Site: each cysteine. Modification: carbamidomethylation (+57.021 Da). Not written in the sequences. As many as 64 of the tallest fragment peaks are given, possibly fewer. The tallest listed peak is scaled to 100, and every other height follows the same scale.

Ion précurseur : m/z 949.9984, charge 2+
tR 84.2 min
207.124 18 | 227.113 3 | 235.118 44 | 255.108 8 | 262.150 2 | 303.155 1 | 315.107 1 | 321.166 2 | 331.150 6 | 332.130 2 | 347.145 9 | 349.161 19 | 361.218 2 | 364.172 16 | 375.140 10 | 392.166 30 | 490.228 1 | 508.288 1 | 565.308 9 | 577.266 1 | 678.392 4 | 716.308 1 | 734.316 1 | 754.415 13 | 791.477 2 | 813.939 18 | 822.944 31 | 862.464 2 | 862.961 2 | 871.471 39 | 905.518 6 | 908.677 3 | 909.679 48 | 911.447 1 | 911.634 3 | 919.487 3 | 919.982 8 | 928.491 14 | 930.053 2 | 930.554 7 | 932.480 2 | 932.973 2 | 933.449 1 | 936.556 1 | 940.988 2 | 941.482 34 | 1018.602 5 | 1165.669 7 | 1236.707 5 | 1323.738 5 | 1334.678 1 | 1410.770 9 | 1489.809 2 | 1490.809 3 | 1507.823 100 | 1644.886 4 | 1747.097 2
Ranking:
#1 [+43.0058]-NPHPSSAFLNLIGFVSR	99%
Modified residues: carbamylation on the N-terminus
Formula: C86H131N25O24
Calculated mass: 1897.9799 Da
Precursor mass error: +1.2 ppm
Explained intensity: 76%
Source protein: Biliverdin reductase A (BLVRA, P53004)
Location: 29-45
Species: Homo sapiens
Precursor neutral mass: 1897.982 Da
Stretches of unproven order: S16-R17
Peak annotations: 1507.82 is y14; 235.12 is PH internal; 871.47 is y16 2+; 941.48 is prec-NH3 2+; 822.94 is y15 2+; 392.17 is b3; 207.12 is PH-CO internal; 813.94 is y15-H2O 2+; 364.17 is a3; 754.42 is y14 2+; 375.14 is b3-NH3; 1410.77 is y13; 565.31 is y5; 255.11 is b2; 1165.67 is y10; 905.52 is y8; 1018.60 is y9; 1323.74 is y12; 1236.71 is y11; 1644.89 is y15; 678.39 is y6; 1490.81 is y14-NH3; 227.11 is a2; 262.15 is y2; 940.99 is prec-H2O 2+; 862.96 is y16-NH3 2+; 791.48 is y7; 1489.81 is y14-H2O; 862.46 is y16-H2O 2+; 361.22 is y3; 508.29 is y4; 1334.68 is b12; 716.31 is b7-H2O; 490.23 is PSSAF internal; 734.32 is b7

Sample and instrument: The sample material stems from Homo sapiens. BT-474 cell lysates digested; full proteome fractionated by hydrophilic strong anion exchange (24 fractions) and phosphopeptides enriched and fractionated (4 fractions); LC-MS/MS on a Q Exactive. Digestion of the proteins employed trypsin. Ions fragmented via HCD.